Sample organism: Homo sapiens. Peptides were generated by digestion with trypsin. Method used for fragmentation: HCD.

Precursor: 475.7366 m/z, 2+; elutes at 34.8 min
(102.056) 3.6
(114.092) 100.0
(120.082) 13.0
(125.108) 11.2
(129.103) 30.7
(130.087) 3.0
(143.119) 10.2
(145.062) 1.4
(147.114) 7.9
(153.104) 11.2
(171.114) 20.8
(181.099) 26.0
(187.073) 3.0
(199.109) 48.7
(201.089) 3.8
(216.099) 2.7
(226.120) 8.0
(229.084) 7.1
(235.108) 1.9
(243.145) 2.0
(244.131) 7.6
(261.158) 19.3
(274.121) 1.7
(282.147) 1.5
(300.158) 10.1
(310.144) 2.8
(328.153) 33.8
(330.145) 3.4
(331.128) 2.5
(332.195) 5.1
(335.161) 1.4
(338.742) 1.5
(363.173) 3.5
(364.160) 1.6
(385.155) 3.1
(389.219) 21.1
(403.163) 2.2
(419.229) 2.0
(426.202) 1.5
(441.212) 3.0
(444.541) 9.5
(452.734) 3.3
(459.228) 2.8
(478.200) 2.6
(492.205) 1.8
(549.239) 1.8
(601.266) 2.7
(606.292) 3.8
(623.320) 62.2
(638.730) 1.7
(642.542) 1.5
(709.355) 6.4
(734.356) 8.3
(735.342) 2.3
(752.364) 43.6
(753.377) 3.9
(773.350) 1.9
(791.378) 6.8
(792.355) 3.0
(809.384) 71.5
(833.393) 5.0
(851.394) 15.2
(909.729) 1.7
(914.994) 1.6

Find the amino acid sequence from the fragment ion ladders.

Taking the precursor at m/z 475.7366 with its charge of 2+, we get a neutral mass of 949.459 Da.

For the y series, read from the C-terminus and start from water plus a proton (19.018):
y1 147.114: +128.096 = K
y2 261.158: +114.044 = N
y3 332.195: +71.037 = A
y4 389.219: +57.024 = G
y6 623.320: +234.101 = a gap that could be A + Y, or F + S, or H + P
y7 752.364: +129.044 = E
y8 809.384: +57.020 = G
Remaining mass between the last y ion and MH+: 141.08 = V with the terminal +42.01

The b series is read from the N-terminus and starts from a proton (1.007):
b2 199.109: +198.102 = a gap that could be P + T
b3 328.153: +129.044 = E

Sequence with mass gaps: (ac)-VGE<gap 234.101>GANK.

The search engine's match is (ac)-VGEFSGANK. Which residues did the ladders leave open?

FS weighs 234.100, for the gap of 234.101.
Peptide mass: 949.451 Da (calculated).

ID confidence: 99%
Fragment assignments: y1 147.11, y2 261.16, y3 332.20, y4 389.22, y6 623.32, y7 752.36, y8 809.38, b2 199.11, b3 328.15, y1-H2O 129.10, y1-NH3 130.09, y2-H2O 243.15, y2-NH3 244.13, y5-NH3 459.23, y6-NH3 606.29, y7-H2O 734.36, y7-NH3 735.34, y8-H2O 791.38, y8-NH3 792.36, b2-H2O 181.10, b3-H2O 310.14, b6-H2O 601.27, a1 114.09, a2 171.11, a3 300.16, internal-SG 145.06, internal-GE 187.07, internal-SGA 216.10, internal-FS 235.11, internal-SGAN 330.15, imm E 102.06, imm F 120.08